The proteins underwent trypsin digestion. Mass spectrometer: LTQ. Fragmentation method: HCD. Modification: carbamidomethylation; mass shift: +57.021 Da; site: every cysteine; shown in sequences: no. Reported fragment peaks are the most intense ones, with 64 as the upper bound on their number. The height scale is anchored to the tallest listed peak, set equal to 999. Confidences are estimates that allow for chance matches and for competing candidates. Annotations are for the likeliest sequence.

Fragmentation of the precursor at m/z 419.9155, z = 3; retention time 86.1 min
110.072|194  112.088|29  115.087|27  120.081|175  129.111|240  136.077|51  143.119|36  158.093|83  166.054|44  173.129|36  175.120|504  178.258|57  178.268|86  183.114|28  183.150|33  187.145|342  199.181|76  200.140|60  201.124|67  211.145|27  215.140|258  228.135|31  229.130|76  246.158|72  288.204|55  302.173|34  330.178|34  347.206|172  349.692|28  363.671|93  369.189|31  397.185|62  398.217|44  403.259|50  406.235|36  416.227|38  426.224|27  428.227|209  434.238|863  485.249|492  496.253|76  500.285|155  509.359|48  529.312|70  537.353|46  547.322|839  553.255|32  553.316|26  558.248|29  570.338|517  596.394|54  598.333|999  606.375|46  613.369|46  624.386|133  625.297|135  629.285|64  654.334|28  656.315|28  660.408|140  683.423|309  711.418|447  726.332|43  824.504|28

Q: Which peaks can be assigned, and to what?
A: y1 (175.12); y2 (246.16); y3 (347.21); y4 (434.24); y5 (547.32); y6 (660.41); b4 (428.23); b5 (485.25); b6 (598.33); b7 (711.42); b8 (824.50); y1-NH3 (158.09); y2-NH3 (229.13); y3-NH3 (330.18); y4-H2O (416.23); y5-H2O (529.31); a6 (570.34); a7 (683.42); internal LS-CO (173.13); internal LS-H2O (183.11); internal LS (201.12); internal LST (302.17); immonium R-NH3 (112.09)

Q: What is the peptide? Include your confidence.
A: RGVDGLILSTAR (confidence 99%)